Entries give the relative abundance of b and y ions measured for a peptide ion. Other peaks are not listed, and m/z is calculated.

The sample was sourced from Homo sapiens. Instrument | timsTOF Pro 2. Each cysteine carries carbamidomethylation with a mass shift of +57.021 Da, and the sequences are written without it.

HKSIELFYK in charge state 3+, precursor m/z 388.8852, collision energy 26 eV
mass_to_charge: 266.16 i: 1.000 ion: b2
mass_to_charge: 310.18 i: 0.957 ion: y2
mass_to_charge: 353.19 i: 0.817 ion: b3
mass_to_charge: 457.24 i: 0.667 ion: y3
mass_to_charge: 466.28 i: 0.548 ion: b4
mass_to_charge: 570.33 i: 0.667 ion: y4
mass_to_charge: 595.32 i: 0.903 ion: b5
mass_to_charge: 699.37 i: 0.581 ion: y5
mass_to_charge: 708.40 i: 0.957 ion: b6

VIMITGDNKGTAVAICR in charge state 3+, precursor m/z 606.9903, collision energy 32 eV
mass_to_charge: 213.16 i: 0.267 ion: b2
mass_to_charge: 260.14 i: 0.282 ion: y4 2+
mass_to_charge: 335.15 i: 0.221 ion: y2
mass_to_charge: 344.20 i: 0.337 ion: b3
mass_to_charge: 448.23 i: 0.193 ion: y3
mass_to_charge: 519.27 i: 0.196 ion: y4
mass_to_charge: 545.30 i: 0.230 ion: y10 2+
mass_to_charge: 558.33 i: 0.107 ion: b5
mass_to_charge: 601.32 i: 0.061 ion: b12 2+
mass_to_charge: 602.81 i: 0.292 ion: y11 2+
mass_to_charge: 618.34 i: 0.494 ion: y5
mass_to_charge: 631.32 i: 0.500 ion: y12 2+
mass_to_charge: 681.84 i: 0.890 ion: y13 2+
mass_to_charge: 689.38 i: 0.515 ion: y6
mass_to_charge: 730.38 i: 0.233 ion: b7
mass_to_charge: 738.39 i: 0.248 ion: y14 2+
mass_to_charge: 790.42 i: 0.405 ion: y7
mass_to_charge: 803.91 i: 1.000 ion: y15 2+
mass_to_charge: 844.42 i: 0.068 ion: b8
mass_to_charge: 847.45 i: 0.739 ion: y8
mass_to_charge: 860.45 i: 0.199 ion: y16 2+
mass_to_charge: 975.54 i: 0.215 ion: y9
mass_to_charge: 1029.54 i: 0.144 ion: b10
mass_to_charge: 1089.58 i: 0.031 ion: y10
mass_to_charge: 1130.59 i: 0.129 ion: b11
mass_to_charge: 1201.62 i: 0.071 ion: b12
mass_to_charge: 1204.61 i: 0.132 ion: y11
mass_to_charge: 1261.63 i: 0.058 ion: y12
mass_to_charge: 1362.68 i: 0.055 ion: y13

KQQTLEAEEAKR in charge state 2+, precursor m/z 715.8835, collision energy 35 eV
mass_to_charge: 385.22 i: 1.000 ion: b3
mass_to_charge: 503.29 i: 0.658 ion: y4
mass_to_charge: 599.35 i: 0.685 ion: b5
mass_to_charge: 632.34 i: 0.740 ion: y5
mass_to_charge: 703.37 i: 0.685 ion: y6
mass_to_charge: 832.42 i: 0.479 ion: y7
mass_to_charge: 1046.55 i: 0.712 ion: y9
mass_to_charge: 1174.61 i: 0.849 ion: y10
mass_to_charge: 1302.66 i: 0.301 ion: y11

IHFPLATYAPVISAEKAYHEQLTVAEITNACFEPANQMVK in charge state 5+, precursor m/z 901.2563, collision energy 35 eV
mass_to_charge: 394.21 i: 0.978 ion: y7 2+
mass_to_charge: 398.22 i: 0.813 ion: b3
mass_to_charge: 505.28 i: 0.923 ion: y4
mass_to_charge: 608.36 i: 0.417 ion: b5
mass_to_charge: 612.28 i: 1.000 ion: y10 2+
mass_to_charge: 619.32 i: 0.890 ion: y5
mass_to_charge: 647.80 i: 0.846 ion: y11 2+
mass_to_charge: 679.39 i: 0.406 ion: b6
mass_to_charge: 780.44 i: 0.341 ion: b7
mass_to_charge: 787.41 i: 0.901 ion: y7
mass_to_charge: 916.46 i: 0.593 ion: y8
mass_to_charge: 943.50 i: 0.428 ion: b8
mass_to_charge: 1014.54 i: 0.341 ion: b9
mass_to_charge: 1055.56 i: 0.758 ion: b19 2+
mass_to_charge: 1063.52 i: 0.527 ion: y9
mass_to_charge: 1132.56 i: 0.374 ion: y20 2+
mass_to_charge: 1223.55 i: 0.352 ion: y10
mass_to_charge: 1408.63 i: 0.099 ion: y12
mass_to_charge: 1410.78 i: 0.209 ion: b13
mass_to_charge: 1497.29 i: 0.428 ion: b27 2+

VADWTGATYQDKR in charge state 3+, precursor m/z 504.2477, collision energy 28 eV
mass_to_charge: 303.21 i: 0.547 ion: y2
mass_to_charge: 405.71 i: 0.566 ion: y6 2+
mass_to_charge: 441.23 i: 1.000 ion: y7 2+
mass_to_charge: 520.26 i: 0.289 ion: y9 2+
mass_to_charge: 546.30 i: 0.623 ion: y4
mass_to_charge: 613.30 i: 0.553 ion: y10 2+
mass_to_charge: 670.82 i: 0.421 ion: y11 2+
mass_to_charge: 706.33 i: 0.057 ion: y12 2+
mass_to_charge: 709.36 i: 0.610 ion: y5
mass_to_charge: 810.41 i: 0.585 ion: y6
mass_to_charge: 881.45 i: 0.899 ion: y7
mass_to_charge: 938.47 i: 0.667 ion: y8
mass_to_charge: 965.44 i: 0.138 ion: b9
mass_to_charge: 1039.52 i: 0.490 ion: y9
mass_to_charge: 1225.60 i: 0.314 ion: y10

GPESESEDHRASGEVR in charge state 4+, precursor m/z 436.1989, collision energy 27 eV
mass_to_charge: 274.19 i: 0.404 ion: y2
mass_to_charge: 284.12 i: 0.678 ion: b3
mass_to_charge: 371.16 i: 0.316 ion: b4
mass_to_charge: 387.71 i: 0.538 ion: y7 2+
mass_to_charge: 456.24 i: 1.000 ion: y8 2+
mass_to_charge: 460.25 i: 0.351 ion: y4
mass_to_charge: 513.76 i: 0.479 ion: y9 2+
mass_to_charge: 547.28 i: 0.877 ion: y5
mass_to_charge: 578.28 i: 0.281 ion: y10 2+
mass_to_charge: 618.32 i: 0.678 ion: y6
mass_to_charge: 621.79 i: 0.883 ion: y11 2+
mass_to_charge: 641.77 i: 0.135 ion: b12 2+
mass_to_charge: 686.32 i: 0.503 ion: y12 2+
mass_to_charge: 729.83 i: 0.491 ion: y13 2+
mass_to_charge: 784.33 i: 0.649 ion: b15 2+

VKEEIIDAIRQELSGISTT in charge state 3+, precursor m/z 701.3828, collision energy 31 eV
mass_to_charge: 308.15 i: 0.335 ion: y3
mass_to_charge: 357.21 i: 0.294 ion: b3
mass_to_charge: 486.26 i: 0.162 ion: b4
mass_to_charge: 565.28 i: 0.477 ion: y6
mass_to_charge: 584.34 i: 0.492 ion: b10 2+
mass_to_charge: 599.34 i: 0.437 ion: b5
mass_to_charge: 648.37 i: 0.492 ion: b11 2+
mass_to_charge: 678.37 i: 0.528 ion: y7
mass_to_charge: 712.42 i: 0.477 ion: b6
mass_to_charge: 712.89 i: 0.447 ion: b12 2+
mass_to_charge: 769.43 i: 0.528 ion: b13 2+
mass_to_charge: 812.95 i: 0.259 ion: b14 2+
mass_to_charge: 827.45 i: 0.269 ion: b7
mass_to_charge: 841.46 i: 1.000 ion: b15 2+
mass_to_charge: 898.00 i: 0.807 ion: b16 2+
mass_to_charge: 898.49 i: 0.498 ion: b8
mass_to_charge: 941.52 i: 0.828 ion: b17 2+
mass_to_charge: 992.04 i: 0.274 ion: b18 2+
mass_to_charge: 1011.57 i: 0.284 ion: b9
mass_to_charge: 1204.65 i: 0.056 ion: y11
mass_to_charge: 1275.69 i: 0.112 ion: y12
mass_to_charge: 1295.73 i: 0.355 ion: b11

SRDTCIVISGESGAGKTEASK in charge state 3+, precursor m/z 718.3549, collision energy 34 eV
mass_to_charge: 310.63 i: 0.523 ion: b5 2+
mass_to_charge: 360.70 i: 0.489 ion: y7 2+
mass_to_charge: 367.17 i: 0.535 ion: b6 2+
mass_to_charge: 416.70 i: 1.000 ion: b7 2+
mass_to_charge: 468.24 i: 0.822 ion: y10 2+
mass_to_charge: 516.76 i: 0.448 ion: b9 2+
mass_to_charge: 532.76 i: 0.523 ion: y11 2+
mass_to_charge: 561.28 i: 0.448 ion: y12 2+
mass_to_charge: 604.79 i: 0.396 ion: y13 2+
mass_to_charge: 620.25 i: 0.299 ion: b5
mass_to_charge: 653.31 i: 0.552 ion: b12 2+
mass_to_charge: 661.33 i: 0.649 ion: y14 2+
mass_to_charge: 663.37 i: 0.523 ion: y6
mass_to_charge: 720.39 i: 0.707 ion: y7
mass_to_charge: 733.33 i: 0.454 ion: b6
mass_to_charge: 791.43 i: 0.247 ion: y8
mass_to_charge: 832.40 i: 0.512 ion: b7
mass_to_charge: 848.45 i: 0.414 ion: y9
mass_to_charge: 935.48 i: 0.236 ion: y10
mass_to_charge: 945.48 i: 0.264 ion: b8
mass_to_charge: 960.46 i: 0.379 ion: b19 2+
mass_to_charge: 1003.98 i: 0.586 ion: b20 2+
mass_to_charge: 1032.51 i: 0.115 ion: b9
mass_to_charge: 1033.51 i: 0.402 ion: y20 2+
mass_to_charge: 1121.54 i: 0.149 ion: y12
mass_to_charge: 1208.58 i: 0.184 ion: y13
mass_to_charge: 1305.61 i: 0.247 ion: b12
mass_to_charge: 1321.66 i: 0.178 ion: y14
mass_to_charge: 1433.67 i: 0.052 ion: b14

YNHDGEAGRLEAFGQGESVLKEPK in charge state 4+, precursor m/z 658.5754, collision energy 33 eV
mass_to_charge: 244.17 i: 0.905 ion: y2
mass_to_charge: 415.17 i: 0.733 ion: b3
mass_to_charge: 614.39 i: 0.876 ion: y5
mass_to_charge: 621.78 i: 0.638 ion: b11 2+
mass_to_charge: 657.30 i: 1.000 ion: b12 2+
mass_to_charge: 659.85 i: 0.295 ion: y12 2+
mass_to_charge: 713.46 i: 0.771 ion: y6
mass_to_charge: 730.83 i: 0.647 ion: b13 2+
mass_to_charge: 759.34 i: 0.381 ion: b14 2+
mass_to_charge: 800.49 i: 0.486 ion: y7
mass_to_charge: 844.32 i: 0.095 ion: b8
mass_to_charge: 851.88 i: 0.638 ion: b16 2+
mass_to_charge: 959.92 i: 0.676 ion: b18 2+
mass_to_charge: 986.55 i: 0.390 ion: y9
mass_to_charge: 1066.00 i: 0.524 ion: b20 2+
mass_to_charge: 1171.63 i: 0.400 ion: y11

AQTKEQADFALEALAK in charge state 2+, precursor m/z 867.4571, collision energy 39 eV
mass_to_charge: 301.15 i: 0.562 ion: b3
mass_to_charge: 402.27 i: 0.631 ion: y4
mass_to_charge: 429.25 i: 0.588 ion: b4
mass_to_charge: 531.31 i: 0.570 ion: y5
mass_to_charge: 558.29 i: 0.877 ion: b5
mass_to_charge: 644.40 i: 0.544 ion: y6
mass_to_charge: 686.35 i: 0.737 ion: b6
mass_to_charge: 715.43 i: 1.000 ion: y7
mass_to_charge: 757.38 i: 0.562 ion: b7
mass_to_charge: 862.50 i: 0.518 ion: y8
mass_to_charge: 872.41 i: 0.316 ion: b8
mass_to_charge: 977.53 i: 0.272 ion: y9
mass_to_charge: 1019.48 i: 0.412 ion: b9
mass_to_charge: 1048.57 i: 0.535 ion: y10
mass_to_charge: 1090.52 i: 0.474 ion: b10
mass_to_charge: 1176.63 i: 0.509 ion: y11
mass_to_charge: 1305.67 i: 0.237 ion: y12
mass_to_charge: 1433.76 i: 0.193 ion: y13
mass_to_charge: 1516.76 i: 0.377 ion: b14
mass_to_charge: 1534.81 i: 0.281 ion: y14

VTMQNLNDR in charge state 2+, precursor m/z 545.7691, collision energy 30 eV
mass_to_charge: 404.19 i: 0.177 ion: y3
mass_to_charge: 517.27 i: 0.277 ion: y4
mass_to_charge: 631.32 i: 1.000 ion: y5
mass_to_charge: 759.37 i: 0.403 ion: y6
mass_to_charge: 890.41 i: 0.780 ion: y7
mass_to_charge: 991.46 i: 0.133 ion: y8

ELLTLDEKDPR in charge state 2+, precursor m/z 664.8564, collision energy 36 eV
mass_to_charge: 272.17 i: 0.890 ion: y2
mass_to_charge: 356.22 i: 0.642 ion: b3
mass_to_charge: 515.29 i: 0.661 ion: y4
mass_to_charge: 644.34 i: 0.349 ion: y5
mass_to_charge: 685.38 i: 0.468 ion: b6
mass_to_charge: 759.36 i: 0.890 ion: y6
mass_to_charge: 814.42 i: 0.193 ion: b7
mass_to_charge: 872.45 i: 0.862 ion: y7
mass_to_charge: 942.51 i: 0.477 ion: b8
mass_to_charge: 973.49 i: 1.000 ion: y8
mass_to_charge: 1057.54 i: 0.330 ion: b9
mass_to_charge: 1086.58 i: 0.431 ion: y9

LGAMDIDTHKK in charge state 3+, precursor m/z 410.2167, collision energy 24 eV
mass_to_charge: 242.15 i: 0.903 ion: b3
mass_to_charge: 494.25 i: 0.850 ion: y8 2+
mass_to_charge: 513.31 i: 0.484 ion: y4
mass_to_charge: 529.77 i: 0.839 ion: y9 2+
mass_to_charge: 558.28 i: 1.000 ion: y10 2+
mass_to_charge: 628.34 i: 0.989 ion: y5
mass_to_charge: 741.43 i: 0.548 ion: y6
mass_to_charge: 856.45 i: 0.559 ion: y7
mass_to_charge: 987.49 i: 0.365 ion: y8